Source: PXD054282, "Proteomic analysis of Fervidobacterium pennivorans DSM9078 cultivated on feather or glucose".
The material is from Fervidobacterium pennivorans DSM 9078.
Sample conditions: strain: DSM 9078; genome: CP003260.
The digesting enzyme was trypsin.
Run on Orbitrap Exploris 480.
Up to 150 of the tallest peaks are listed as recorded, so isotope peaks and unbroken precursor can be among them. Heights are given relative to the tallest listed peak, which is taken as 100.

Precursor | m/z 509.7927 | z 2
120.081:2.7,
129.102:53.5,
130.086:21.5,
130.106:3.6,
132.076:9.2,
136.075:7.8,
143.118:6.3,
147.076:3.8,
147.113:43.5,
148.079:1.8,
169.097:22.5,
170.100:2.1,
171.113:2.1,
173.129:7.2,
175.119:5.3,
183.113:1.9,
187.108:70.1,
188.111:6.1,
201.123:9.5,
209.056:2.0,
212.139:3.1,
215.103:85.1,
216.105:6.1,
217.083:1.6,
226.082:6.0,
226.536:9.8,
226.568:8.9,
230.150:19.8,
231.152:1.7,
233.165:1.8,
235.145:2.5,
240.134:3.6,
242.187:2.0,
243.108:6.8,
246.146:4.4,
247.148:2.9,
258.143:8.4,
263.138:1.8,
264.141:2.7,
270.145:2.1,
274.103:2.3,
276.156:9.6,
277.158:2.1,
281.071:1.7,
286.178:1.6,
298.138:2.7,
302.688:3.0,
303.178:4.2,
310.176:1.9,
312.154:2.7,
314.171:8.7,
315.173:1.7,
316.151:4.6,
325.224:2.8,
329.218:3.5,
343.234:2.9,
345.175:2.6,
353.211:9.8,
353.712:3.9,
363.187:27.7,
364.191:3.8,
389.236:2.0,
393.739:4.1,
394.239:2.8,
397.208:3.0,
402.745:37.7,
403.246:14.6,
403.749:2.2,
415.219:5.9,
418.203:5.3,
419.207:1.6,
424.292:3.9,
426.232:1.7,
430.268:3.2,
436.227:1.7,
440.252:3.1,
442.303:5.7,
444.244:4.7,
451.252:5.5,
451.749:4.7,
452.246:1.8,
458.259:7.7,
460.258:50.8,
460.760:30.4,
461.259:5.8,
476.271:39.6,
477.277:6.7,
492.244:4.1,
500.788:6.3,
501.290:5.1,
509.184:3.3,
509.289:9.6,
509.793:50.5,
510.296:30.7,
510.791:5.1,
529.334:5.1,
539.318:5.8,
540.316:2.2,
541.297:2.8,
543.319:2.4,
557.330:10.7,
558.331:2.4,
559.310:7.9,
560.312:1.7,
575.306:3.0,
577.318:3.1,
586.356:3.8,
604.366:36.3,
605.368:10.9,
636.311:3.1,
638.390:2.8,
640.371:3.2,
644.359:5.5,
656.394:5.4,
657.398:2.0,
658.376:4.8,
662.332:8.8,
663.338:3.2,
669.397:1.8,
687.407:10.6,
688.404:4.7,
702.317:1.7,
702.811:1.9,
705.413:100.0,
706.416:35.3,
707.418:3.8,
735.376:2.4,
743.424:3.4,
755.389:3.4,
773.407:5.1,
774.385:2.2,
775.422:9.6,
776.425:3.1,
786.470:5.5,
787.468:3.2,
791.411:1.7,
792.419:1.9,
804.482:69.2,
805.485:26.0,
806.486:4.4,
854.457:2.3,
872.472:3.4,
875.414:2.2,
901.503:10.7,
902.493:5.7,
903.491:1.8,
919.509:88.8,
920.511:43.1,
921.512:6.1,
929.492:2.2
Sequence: VDVTKLSEK
Estimated confidence: high
Mods: none | Elemental formula: C44H79N11O16 | Monoisotopic mass: 1017.5706 Da | Backbone bonds with an ion: 8 of 8 | Source protein: Glutamate dehydrogenase (Ferpe_1357, H9UD41) | Location: 119-127 | Species: Fervidobacterium pennivorans
What each peak is:
129.102  y(1)-H2O
130.086  y(1)-NH3
130.106  y(1)-H2O iso1
147.113  y(1)
173.129  int. VT-CO
183.113  int. VT-H2O
187.108  a(2)
188.111  a(2) iso1
201.123  int. VT
212.139  int. TK-H2O
215.103  b(2)
216.105  b(2) iso1
217.083  int. SE
230.150  int. TK
231.152  int. TK iso1
242.187  int. KL
258.143  y(2)-H2O
276.156  y(2)
277.158  y(2) iso1
286.178  a(3)
298.138  int. DVT-H2O
302.688  y(5) 2+
314.171  b(3)
315.173  b(3) iso1
316.151  int. DVT
325.224  int. TKL-H2O
329.218  int. VTK
343.234  int. TKL
345.175  y(3)-H2O
353.211  y(6) 2+
353.712  y(6) 2+ iso1
363.187  y(3)
364.191  y(3) iso1
393.739  y(7)-H2O 2+
394.239  y(7)-H2O 2+ iso1
397.208  b(4)-H2O
402.745  y(7) 2+
403.246  y(7) 2+ iso1
403.749  y(7) 2+ iso2
415.219  b(4)
430.268  int. TKLS
442.303  int. VTKL
444.244  int. DVTK
451.252  y(8)-H2O 2+
451.749  y(8)-H2O 2+ iso1
458.259  y(4)-H2O
460.258  y(8) 2+
460.760  y(8) 2+ iso1
461.259  y(8) 2+ iso2
476.271  y(4)
477.277  y(4) iso1
500.788  parent-H2O 2+
501.290  parent-H2O 2+ iso1
509.793  parent 2+
510.296  parent 2+ iso1
543.319  b(5)
586.356  y(5)-H2O
604.366  y(5)
605.368  y(5) iso1
638.390  b(6)-H2O
656.394  b(6)
657.398  b(6) iso1
687.407  y(6)-H2O
688.404  y(6)-H2O iso1
705.413  y(6)
706.416  y(6) iso1
707.418  y(6) iso2
743.424  b(7)
786.470  y(7)-H2O
787.468  y(7)-H2O iso1
804.482  y(7)
805.485  y(7) iso1
806.486  y(7) iso2
854.457  b(8)-H2O
872.472  b(8)
901.503  y(8)-H2O
919.509  y(8)
920.511  y(8) iso1
921.512  y(8) iso2
Likely co-fragmented peptide: NQLSGEIEK/2 at m/z 509.26, with b(2) 243.108, y(3) 389.236, y(5) 575.306, y(6) 662.332, y(7) 775.422